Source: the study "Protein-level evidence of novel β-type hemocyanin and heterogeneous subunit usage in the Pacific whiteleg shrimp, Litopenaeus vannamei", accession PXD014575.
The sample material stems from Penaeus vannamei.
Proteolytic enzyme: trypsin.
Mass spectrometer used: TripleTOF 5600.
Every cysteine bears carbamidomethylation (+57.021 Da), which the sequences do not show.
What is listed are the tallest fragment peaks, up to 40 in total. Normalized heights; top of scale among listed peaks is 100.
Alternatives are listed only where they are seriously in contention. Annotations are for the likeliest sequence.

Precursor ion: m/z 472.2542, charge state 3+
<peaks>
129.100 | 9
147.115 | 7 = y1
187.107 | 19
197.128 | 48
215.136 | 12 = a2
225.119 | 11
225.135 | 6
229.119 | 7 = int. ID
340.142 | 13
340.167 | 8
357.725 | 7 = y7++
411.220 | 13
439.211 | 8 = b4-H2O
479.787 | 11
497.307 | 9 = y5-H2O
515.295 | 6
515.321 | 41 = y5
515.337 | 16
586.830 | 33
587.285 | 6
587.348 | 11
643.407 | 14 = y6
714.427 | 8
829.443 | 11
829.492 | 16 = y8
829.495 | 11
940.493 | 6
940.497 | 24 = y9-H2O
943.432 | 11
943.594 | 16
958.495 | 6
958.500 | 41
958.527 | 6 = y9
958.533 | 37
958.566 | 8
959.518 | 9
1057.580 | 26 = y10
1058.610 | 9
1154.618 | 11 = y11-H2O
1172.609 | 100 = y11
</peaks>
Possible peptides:
1. EIDVEDAKPGTIK (confidence 99%)
Modifications: none
Formula: C61H103N15O23
Error: +4.0 ppm
Share of listed intensity explained: 43%
Cleavages seen: 8 of 12
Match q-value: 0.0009
Protein match: Alpha2 macroglobulin isoform 2 (C7M84_007740, A0A423UAM4)
Protein's organism: Penaeus vannamei